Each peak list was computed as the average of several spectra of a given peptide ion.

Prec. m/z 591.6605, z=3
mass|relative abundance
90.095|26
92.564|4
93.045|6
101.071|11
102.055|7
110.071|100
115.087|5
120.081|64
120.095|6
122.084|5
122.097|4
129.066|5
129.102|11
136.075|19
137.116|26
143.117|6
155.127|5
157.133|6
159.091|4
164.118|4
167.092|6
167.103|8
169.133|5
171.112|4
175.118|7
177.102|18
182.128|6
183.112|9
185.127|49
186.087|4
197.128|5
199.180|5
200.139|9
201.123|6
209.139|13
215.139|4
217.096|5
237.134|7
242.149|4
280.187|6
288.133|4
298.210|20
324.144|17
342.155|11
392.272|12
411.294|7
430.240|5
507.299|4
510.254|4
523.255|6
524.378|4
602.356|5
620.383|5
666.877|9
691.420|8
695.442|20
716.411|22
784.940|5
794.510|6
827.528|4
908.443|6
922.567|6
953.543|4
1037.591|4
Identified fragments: 185.13 = y1 +R[Label:13C(6)15N(4)], 298.21 = y2 +I, 411.29 = y3 +L, 524.38 = y4 +I, 695.44 = y6 +GN, 794.51 = y7 +V, 922.57 = y8 +Q, 1037.59 = y9 +D, 602.36 = y10++ +R[Label:13C(6)15N(4)], 666.88 = y11++ +E, 716.41 = y12++ +V, 784.94 = y13++ +H, 342.16 = b3 +GFH, 324.14 = b3-H2O, 177.10 = a2, 209.14 = int(HV-CO), 237.13 = int(HV), 510.25 = int(VER[Label:13C(6)15N(4)]D), 101.07 = imm Q, 102.06 = imm E, 110.07 = imm H, 120.08 = imm F
Ranked matches:
1) GFHVER[Label:13C(6)15N(4)]DQVGNILIR[Label:13C(6)15N(4)]	confident
Molecular formula: C65[13C]12H125N17[15N]8O22 | Monoisotopic mass: 1771.9596 Da | Share of listed intensity explained: 58% | Backbone bonds with an ion: 12 of 14 | Order not fixed by the main ion series: G1-F2, G10-N11

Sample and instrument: The origin of the sample is Escherichia coli. Precursor fragmentation: HCD.